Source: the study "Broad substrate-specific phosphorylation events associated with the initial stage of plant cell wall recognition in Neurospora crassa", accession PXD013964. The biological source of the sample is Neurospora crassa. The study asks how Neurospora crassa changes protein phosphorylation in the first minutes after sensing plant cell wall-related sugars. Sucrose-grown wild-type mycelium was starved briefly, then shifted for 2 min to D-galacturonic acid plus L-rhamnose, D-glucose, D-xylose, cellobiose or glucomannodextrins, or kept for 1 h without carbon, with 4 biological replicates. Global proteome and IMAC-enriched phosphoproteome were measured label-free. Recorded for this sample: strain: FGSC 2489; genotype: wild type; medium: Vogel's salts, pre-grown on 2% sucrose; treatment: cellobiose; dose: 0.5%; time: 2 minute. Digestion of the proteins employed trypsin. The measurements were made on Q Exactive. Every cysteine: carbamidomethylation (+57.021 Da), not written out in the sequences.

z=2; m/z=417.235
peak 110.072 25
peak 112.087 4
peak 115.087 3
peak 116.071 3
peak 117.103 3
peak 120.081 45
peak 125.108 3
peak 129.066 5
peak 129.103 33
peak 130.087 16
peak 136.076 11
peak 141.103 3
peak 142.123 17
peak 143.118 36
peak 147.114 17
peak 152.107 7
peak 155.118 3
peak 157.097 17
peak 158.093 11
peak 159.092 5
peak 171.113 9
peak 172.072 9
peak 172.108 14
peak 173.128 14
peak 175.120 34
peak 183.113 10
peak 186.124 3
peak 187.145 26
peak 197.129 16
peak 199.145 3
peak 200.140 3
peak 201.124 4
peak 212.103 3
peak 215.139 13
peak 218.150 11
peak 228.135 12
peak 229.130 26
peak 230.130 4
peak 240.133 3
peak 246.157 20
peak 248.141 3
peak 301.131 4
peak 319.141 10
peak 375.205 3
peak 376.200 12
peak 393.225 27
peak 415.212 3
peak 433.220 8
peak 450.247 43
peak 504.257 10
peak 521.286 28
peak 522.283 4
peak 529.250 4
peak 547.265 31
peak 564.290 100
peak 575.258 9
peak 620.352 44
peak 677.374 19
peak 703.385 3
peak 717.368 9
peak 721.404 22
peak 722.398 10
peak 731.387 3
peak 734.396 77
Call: VGINGFGR(+14.02)
How sure: outside chance, 30%
Next best: something else (favoured, 70%)
Observed mass: 832.455 Da
Marked peaks:
246.157 y2
393.225 y3
450.247 y4
564.290 y5
677.374 y6
734.396 y7
157.097 b2
172.108 y1-NH3
229.130 y2-NH3
376.200 y3-NH3
433.220 y4-NH3
547.265 y5-NH3
717.368 y7-NH3
129.103 a2
143.118 internal GI-CO
171.113 internal GI
172.072 internal NG
200.140 internal IN-CO
228.135 internal IN
319.141 internal NGF
120.081 F immonium